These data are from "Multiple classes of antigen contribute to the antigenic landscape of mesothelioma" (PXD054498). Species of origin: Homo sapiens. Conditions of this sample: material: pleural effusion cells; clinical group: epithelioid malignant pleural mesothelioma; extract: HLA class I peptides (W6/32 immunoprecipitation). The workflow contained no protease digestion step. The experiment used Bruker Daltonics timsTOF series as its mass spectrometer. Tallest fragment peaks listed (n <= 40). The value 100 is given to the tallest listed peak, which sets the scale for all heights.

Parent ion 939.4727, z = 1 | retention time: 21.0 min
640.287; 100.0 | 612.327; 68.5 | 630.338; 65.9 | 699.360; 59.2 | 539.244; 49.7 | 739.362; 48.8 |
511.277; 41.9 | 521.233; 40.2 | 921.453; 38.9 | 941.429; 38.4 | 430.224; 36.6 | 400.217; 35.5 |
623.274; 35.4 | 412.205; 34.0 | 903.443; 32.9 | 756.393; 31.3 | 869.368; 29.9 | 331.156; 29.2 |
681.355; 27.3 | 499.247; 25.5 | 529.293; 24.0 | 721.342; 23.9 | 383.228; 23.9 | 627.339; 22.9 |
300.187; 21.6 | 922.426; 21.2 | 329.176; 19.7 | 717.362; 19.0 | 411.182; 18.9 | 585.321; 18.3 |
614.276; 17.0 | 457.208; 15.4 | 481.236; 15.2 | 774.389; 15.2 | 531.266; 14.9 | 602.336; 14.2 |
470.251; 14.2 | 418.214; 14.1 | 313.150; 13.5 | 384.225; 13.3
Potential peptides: {"TVVTQTSGF": "secure"}
Mods: none
Chemical formula: C41H66N10O15
Share of listed intensity explained: 68%
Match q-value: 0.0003
Protein's organism: Homo sapiens
Labelled peaks:
b3 300.187
internal TQT-H2O 313.150
internal VTQ 329.176
internal TQT 331.156
b4-H2O 383.228
b4-H2O isotope 384.225
y4 411.182
internal VTQT 430.224
b5-H2O 511.277
y5-H2O 521.233
b5 529.293
y5 539.244
a6 602.336
b6-H2O 612.327
b6 630.338
y6 640.287
b7-H2O 699.360
b7 717.362
y7-H2O 721.342
y7 739.362
b8-H2O 756.393
b8 774.389
prec-H2O 921.453
prec-NH3 922.426